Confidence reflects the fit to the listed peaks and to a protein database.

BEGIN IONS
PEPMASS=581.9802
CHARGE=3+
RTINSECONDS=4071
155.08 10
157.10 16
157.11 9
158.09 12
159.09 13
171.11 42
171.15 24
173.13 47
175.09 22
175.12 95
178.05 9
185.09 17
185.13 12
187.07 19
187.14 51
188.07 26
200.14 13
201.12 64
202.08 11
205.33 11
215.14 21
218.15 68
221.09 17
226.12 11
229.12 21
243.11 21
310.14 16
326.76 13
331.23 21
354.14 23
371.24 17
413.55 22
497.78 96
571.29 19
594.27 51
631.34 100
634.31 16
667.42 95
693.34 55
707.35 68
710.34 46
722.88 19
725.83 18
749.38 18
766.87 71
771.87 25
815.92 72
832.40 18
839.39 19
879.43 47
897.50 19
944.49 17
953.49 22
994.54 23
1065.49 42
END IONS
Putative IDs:
* LGETYKDHENIIIAK | good, 90%
Chemical formula: C78H126N20O25
Error: -0.9 ppm
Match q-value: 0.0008
Species: Mus musculus
Order taken from the database: T4-N10, A14-K15
Explained peaks: [(171.11, "b2"), (200.14, "y2-H2O"), (201.12, "y2-NH3"), (218.15, "y2"), (331.23, "y3"), (594.27, "b10^2+"), (707.35, "b12^2+"), (722.88, "y12^2+"), (815.92, "y14^2+")]

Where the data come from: Material from Mus musculus was analysed. The sample: strain: conditionally immortalized mouse podocyte line; material: differentiated podocytes (cultured cells); treatment: dasatinib; dose: 2 µM; time: 1 h treatment; extract: phosphotyrosine immunoprecipitation, in-gel trypsin digest. Digestion was done with trypsin. The mass spectrometer was Q Exactive.